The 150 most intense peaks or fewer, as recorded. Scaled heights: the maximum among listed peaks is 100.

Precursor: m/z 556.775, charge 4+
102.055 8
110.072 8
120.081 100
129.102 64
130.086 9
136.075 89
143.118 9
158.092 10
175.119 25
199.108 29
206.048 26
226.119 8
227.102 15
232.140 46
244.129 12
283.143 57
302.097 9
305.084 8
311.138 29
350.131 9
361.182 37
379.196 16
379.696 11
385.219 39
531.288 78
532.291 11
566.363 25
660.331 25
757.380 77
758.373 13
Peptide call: YFADDALSEDKLVPEGIEGR
Match probability: 90%
PTMs: none
Bonds covered: 7 of 19
Precursor neutral mass: 2223.071 Da
Explained peaks:
E immonium	102.055
F immonium	120.081
Y immonium	136.075
y1-17	158.092
y1	175.119
internal PE-28	199.108
internal PE	227.102
y2	232.140
internal DK	244.129
a2	283.143
internal ADD	302.097
b2	311.138
y3	361.182
y7^2	379.196
y7^2 13C	379.696
y5	531.288
y5 13C	532.291
y6	660.331
y7	757.380

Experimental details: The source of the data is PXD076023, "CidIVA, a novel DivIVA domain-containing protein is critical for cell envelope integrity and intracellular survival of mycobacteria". The study examines the function of DivIVA-domain proteins of Mycobacterium smegmatis, here the interaction partners of Msm5083 in lipid biogenesis. Anti-FLAG immunoprecipitates from a strain expressing 3XFLAG-tagged Msm5083 and from a control strain carrying the empty 3XFLAG vector, both grown 12 h, were compared in four biological replicates each. Digest: trypsin. Precursors were fragmented using HCD; instrument: orbitrap.